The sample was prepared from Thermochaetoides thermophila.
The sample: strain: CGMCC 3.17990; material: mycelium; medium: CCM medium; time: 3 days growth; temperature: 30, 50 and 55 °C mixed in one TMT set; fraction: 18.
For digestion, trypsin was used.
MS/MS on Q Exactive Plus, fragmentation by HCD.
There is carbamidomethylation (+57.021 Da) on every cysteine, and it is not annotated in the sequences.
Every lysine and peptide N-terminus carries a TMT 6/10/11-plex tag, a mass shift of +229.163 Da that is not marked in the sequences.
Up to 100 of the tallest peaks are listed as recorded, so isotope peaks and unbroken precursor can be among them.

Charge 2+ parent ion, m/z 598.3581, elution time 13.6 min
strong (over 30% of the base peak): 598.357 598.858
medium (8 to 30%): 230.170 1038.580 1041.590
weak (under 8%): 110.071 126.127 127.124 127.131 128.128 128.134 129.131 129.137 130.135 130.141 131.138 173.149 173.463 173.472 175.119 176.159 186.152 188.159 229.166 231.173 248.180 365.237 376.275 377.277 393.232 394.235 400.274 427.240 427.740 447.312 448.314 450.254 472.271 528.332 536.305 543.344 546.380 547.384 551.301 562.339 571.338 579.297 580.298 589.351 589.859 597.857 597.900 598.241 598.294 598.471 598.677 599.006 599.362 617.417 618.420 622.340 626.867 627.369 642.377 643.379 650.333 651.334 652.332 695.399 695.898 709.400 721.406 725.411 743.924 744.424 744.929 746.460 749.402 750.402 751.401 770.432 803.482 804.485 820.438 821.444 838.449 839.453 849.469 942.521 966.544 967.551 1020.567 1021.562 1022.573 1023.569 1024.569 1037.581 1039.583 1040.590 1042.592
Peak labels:
| m/z | ion |
|---|---|
| 376.275 | y_1 |
| 447.312 | y_2 |
| 546.380 | y_3 |
| 617.417 | y_4 |
| 746.460 | y_5 |
| 803.482 | y_6 |
| 393.232 | b_1 |
| 450.254 | b_2 |
| 579.297 | b_3 |
| 650.333 | b_4 |
| 749.402 | b_5 |
| 820.438 | b_6 |
| 365.237 | a_1 |
| 551.301 | a_3 |
| 622.340 | a_4 |
| 721.406 | a_5 |
| 589.351 | prec-18(2+) |
| 598.357 | prec(2+) |
| 230.170 | tag ion |
| 126.127 | reporter ion |
| 127.124 | reporter ion |
| 127.131 | reporter ion |
| 128.128 | reporter ion |
| 128.134 | reporter ion |
| 129.131 | reporter ion |
| 129.137 | reporter ion |
| 130.135 | reporter ion |
| 130.141 | reporter ion |
| 131.138 | reporter ion |
| 231.173 | tag ion+i |
| 377.277 | y_1+i |
| 394.235 | b_1+i |
| 448.314 | y_2+i |
| 547.384 | y_3+i |
| 580.298 | b_3+i |
| 598.858 | prec(2+)+i |
| 599.362 | prec(2+)+2i |
| 618.420 | y_4+i |
| 804.485 | y_6+i |
| 821.444 | b_6+i |
Suggested sequence: YGEAVAK
Confidence: confident, 99%
Alternative assignments: none close
Modified residues: only the fixed ones; Formula: C49[13C]8H92N10[15N]2O15; Monoisotopic mass: 1194.7014 Da; Cleavages seen: 6 of 6; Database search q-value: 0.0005; Protein: Arsenite methyltransferase (CTHT_0041800, G0SAC6); Protein's organism: Chaetomium thermophilum; Observed mass: 1194.702 Da; Order taken from the database: none
Another precursor seems to contribute: AVQGGQTAVVDCK/3 at m/z 597.67, with b_2 400.274, b_3 528.332, y_2 536.305, b_5 642.377, y_3 651.334, y_4 750.402, b_6 770.432, y_5 849.469, b_8 942.521, b_9 1041.590